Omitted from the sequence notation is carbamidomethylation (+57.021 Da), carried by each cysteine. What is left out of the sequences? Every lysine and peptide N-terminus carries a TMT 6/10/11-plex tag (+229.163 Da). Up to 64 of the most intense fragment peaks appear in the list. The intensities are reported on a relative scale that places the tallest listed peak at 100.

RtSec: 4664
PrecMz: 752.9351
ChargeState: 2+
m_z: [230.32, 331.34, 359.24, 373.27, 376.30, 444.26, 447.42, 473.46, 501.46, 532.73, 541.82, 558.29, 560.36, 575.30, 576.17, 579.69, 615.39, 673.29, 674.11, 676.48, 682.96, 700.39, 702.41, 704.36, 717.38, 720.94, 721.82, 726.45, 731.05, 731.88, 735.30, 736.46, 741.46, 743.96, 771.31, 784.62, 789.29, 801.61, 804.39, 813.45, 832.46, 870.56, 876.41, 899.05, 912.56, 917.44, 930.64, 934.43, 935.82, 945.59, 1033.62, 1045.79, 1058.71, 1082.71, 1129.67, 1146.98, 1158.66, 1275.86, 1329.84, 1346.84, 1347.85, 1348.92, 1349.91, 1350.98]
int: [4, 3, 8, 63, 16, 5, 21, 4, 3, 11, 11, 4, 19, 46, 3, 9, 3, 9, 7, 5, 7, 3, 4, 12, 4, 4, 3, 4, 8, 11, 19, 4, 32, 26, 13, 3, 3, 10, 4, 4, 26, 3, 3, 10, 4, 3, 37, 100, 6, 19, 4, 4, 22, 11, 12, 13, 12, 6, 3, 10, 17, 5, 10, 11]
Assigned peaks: {"a1": 331.34, "b1": 359.24, "y1": 376.30, "y2": 447.42, "b3-NH3": 558.29, "y3": 560.36, "b3": 575.30, "b3 isotope": 576.17, "a4": 676.48, "b4": 704.36, "prec-H2O++": 743.96, "y5-NH3": 784.62, "y5": 801.61, "a5": 804.39, "b5": 832.46, "y6-H2O": 912.56, "y6": 930.64, "b6": 945.59, "y7": 1045.79, "b7": 1058.71, "b8": 1129.67}
Candidates:
1. ETDEQIIAK, very strong
Elemental formula: C60[13C]8H115N13[15N]2O22
Calculated monoisotopic mass: 1503.8550 Da
Precursor mass error: +0.4 ppm
Backbone bonds with an ion: 8 of 8
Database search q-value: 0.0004
From protein: Coiled-coil flagellar protein (PAPYR_4913, A0ABQ8UIR1)

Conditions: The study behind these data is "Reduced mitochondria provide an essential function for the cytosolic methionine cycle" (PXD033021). Sample source (organism): Paratrimastix pyriformis. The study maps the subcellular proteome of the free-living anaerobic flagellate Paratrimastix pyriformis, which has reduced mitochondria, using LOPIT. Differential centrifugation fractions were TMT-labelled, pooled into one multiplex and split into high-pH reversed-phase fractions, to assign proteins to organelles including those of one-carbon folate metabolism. Experimental condition: material: cells; tmt channels: differential centrifugation subcellular fractions (LOPIT). Cleaved with trypsin. Peptides were fragmented with CID and the spectra were recorded on Orbitrap Fusion. Fragment m/z values are accurate only to about 0.5.